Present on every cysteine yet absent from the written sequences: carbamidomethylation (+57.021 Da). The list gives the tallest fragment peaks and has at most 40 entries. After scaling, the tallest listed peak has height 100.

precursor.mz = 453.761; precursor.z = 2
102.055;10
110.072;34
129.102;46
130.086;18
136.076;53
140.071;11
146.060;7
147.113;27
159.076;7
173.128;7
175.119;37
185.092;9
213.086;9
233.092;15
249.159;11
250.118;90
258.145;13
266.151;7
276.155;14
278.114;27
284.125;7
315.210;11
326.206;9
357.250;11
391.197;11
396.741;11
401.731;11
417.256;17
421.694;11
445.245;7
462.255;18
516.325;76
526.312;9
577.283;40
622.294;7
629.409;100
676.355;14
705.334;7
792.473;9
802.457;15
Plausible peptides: {"NYIVNKR": "secure"}
Modifications: none
Elemental formula: C40H67N13O11
Monoisotopic mass: 905.5083 Da
Cleavages seen: 5 of 6
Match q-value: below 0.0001
Protein match: Acyl-coenzyme A diphosphatase NUDT19 (Nudt19, P11930)
Protein's organism: Mus musculus
Measured neutral mass: 905.507 Da
Order not fixed by the main ion series: N5-K6
Ions assigned: 629.409 = y5 | 250.118 = a2 | 516.325 = y4 | 136.076 = immonium Y | 175.119 = y1 | 278.114 = b2 | 417.256 = y3 | 396.741 = y6 2+ | 315.210 = y5 2+ | 391.197 = b3 | 792.473 = y6 | 445.245 = p-NH3 2+

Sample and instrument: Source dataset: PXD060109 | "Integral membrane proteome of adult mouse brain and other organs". Sampled organism(s): Mus musculus. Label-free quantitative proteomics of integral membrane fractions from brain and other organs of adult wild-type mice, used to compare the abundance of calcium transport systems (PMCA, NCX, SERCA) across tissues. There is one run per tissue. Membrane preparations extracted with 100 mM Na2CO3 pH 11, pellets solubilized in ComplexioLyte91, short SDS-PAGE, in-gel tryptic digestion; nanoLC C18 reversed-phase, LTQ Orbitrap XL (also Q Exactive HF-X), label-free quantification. Recorded for this sample: genotype: wild type; material: kidney; extract: integral membrane fraction (carbonate-extracted); time: adult. Digestion enzyme: trypsin.